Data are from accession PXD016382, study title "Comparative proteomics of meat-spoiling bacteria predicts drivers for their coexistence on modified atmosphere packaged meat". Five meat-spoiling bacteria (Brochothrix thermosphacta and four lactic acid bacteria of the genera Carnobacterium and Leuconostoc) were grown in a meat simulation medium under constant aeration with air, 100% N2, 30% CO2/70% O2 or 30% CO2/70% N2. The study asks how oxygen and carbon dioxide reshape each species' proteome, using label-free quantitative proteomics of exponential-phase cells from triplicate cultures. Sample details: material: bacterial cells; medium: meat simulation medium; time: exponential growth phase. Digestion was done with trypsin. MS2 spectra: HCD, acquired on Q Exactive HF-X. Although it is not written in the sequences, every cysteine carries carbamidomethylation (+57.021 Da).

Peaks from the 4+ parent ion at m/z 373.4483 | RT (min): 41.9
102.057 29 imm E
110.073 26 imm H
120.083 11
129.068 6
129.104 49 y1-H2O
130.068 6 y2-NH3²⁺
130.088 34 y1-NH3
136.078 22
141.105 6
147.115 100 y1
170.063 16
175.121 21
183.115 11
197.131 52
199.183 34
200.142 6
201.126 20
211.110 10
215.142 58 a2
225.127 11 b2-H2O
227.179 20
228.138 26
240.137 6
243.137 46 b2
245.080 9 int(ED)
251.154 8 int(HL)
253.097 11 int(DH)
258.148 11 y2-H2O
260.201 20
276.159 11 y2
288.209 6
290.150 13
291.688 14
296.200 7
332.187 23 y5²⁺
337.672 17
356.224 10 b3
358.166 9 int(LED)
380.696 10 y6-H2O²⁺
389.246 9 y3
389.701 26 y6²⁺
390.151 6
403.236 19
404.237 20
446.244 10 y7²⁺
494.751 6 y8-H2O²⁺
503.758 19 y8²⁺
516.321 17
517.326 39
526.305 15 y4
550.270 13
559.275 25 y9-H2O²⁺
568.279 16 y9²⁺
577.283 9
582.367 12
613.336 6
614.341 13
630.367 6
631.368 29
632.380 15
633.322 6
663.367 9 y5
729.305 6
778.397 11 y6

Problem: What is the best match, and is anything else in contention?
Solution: IELEDIDHHLEK (99%)

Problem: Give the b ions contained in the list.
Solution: b2 and b3.

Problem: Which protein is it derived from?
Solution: D-alanine--D-alanyl carrier protein ligase (dltA, A0A1D2LZF9, Brochothrix thermosphacta), residues 410 to 421.

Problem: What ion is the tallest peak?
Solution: The signal at m/z 147.115 is annotated y1: the last residue (K), charge 1+.